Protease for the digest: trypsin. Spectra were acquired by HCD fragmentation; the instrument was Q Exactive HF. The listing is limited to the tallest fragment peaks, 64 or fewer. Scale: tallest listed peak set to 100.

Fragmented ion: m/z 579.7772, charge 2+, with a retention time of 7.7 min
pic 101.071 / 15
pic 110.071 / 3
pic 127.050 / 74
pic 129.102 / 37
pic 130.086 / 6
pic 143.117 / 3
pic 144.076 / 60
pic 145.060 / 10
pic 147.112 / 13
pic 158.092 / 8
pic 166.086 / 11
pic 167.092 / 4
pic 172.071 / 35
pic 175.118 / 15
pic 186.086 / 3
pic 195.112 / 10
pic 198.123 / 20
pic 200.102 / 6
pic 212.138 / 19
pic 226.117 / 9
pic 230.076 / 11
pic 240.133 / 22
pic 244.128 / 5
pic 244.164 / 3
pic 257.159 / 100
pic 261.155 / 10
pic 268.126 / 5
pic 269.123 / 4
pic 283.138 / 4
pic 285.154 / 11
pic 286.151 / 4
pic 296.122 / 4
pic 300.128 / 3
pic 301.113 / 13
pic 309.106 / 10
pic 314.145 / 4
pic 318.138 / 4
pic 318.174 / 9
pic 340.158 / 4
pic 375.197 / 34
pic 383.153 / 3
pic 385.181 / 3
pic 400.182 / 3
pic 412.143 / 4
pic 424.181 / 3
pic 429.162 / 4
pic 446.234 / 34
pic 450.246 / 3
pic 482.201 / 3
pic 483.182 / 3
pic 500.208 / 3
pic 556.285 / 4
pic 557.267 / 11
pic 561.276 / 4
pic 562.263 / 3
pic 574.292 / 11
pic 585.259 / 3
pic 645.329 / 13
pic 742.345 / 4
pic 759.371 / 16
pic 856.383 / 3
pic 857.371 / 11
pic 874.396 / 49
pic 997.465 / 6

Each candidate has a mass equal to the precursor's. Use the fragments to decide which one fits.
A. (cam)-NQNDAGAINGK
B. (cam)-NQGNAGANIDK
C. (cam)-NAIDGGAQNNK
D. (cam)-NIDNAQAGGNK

Candidate D: (cam)-NIDNAQAGGNK.

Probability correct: 85%
Ion assignments:
m/z 147.11: y1 +K
m/z 261.16: y2 +N
m/z 318.17: y3 +G
m/z 375.20: y4 +G
m/z 446.23: y5 +A
m/z 574.29: y6 +Q
m/z 645.33: y7 +A
m/z 759.37: y8 +N
m/z 874.40: y9 +D
m/z 172.07: b1 +(cam)-N
m/z 285.15: b2 +I
m/z 400.18: b3 +D
m/z 585.26: b5 +NA
m/z 129.10: y1-H2O
m/z 130.09: y1-NH3
m/z 244.13: y2-NH3
m/z 557.27: y6-NH3
m/z 742.35: y8-NH3
m/z 856.38: y9-H2O
m/z 857.37: y9-NH3
m/z 268.13: b2-NH3
m/z 383.15: b3-NH3
m/z 144.08: a1
m/z 257.16: a2
m/z 158.09: internal NA-CO
m/z 186.09: internal NA
m/z 200.10: internal AQ
m/z 230.08: internal DN
m/z 300.13: internal AGGN
m/z 301.11: internal DNA
m/z 314.15: internal NAQ
m/z 385.18: internal NAQA
m/z 101.07: immonium Q